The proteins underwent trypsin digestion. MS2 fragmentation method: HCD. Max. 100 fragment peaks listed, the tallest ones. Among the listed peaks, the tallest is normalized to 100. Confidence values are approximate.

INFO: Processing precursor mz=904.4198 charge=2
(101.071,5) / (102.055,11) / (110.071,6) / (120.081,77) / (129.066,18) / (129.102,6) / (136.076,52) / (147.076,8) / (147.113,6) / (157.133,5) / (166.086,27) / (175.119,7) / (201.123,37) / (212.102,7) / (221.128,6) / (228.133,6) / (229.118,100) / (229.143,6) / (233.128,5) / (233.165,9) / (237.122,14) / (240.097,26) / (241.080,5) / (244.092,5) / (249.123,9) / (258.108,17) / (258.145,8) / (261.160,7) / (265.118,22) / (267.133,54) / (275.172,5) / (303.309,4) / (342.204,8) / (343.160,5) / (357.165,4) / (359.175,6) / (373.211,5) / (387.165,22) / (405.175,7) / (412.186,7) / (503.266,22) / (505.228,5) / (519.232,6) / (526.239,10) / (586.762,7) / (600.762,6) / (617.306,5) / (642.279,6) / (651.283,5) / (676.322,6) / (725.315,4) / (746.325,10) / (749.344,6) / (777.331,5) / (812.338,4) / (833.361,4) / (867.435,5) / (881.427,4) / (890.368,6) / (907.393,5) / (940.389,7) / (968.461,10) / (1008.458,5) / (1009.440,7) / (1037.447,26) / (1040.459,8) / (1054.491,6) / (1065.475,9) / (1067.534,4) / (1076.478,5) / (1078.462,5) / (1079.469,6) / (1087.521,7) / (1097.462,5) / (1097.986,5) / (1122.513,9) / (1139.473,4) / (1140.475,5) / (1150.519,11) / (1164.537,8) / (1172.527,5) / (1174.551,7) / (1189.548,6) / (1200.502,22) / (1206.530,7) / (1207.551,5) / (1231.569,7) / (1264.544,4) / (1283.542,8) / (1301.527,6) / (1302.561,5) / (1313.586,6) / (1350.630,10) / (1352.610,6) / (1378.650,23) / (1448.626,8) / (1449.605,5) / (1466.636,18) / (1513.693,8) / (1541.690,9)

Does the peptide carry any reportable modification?
Negative.

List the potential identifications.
{"VELPYGAHGYSGFYTF": "confident"}

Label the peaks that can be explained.
101.071: int GA-CO, 102.055: imm E, 110.071: imm H, 120.081: imm F, 129.066: int GA, 136.076: imm Y, 166.086: y1, 201.123: a2, 229.118: b2, 237.122: int YT-CO, 249.123: y2-H2O, 265.118: int YT, 267.133: y2, 342.204: b3, 412.186: y3-H2O, 526.239: int PYGAH, 867.435: b8, 1078.462: y9, 1079.469: y9 iso1, 1087.521: b10, 1174.551: b11, 1206.530: y11, 1231.569: b12, 1378.650: b13, 1448.626: y13-H2O, 1466.636: y13, 1541.690: b14

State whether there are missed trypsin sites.
There are none.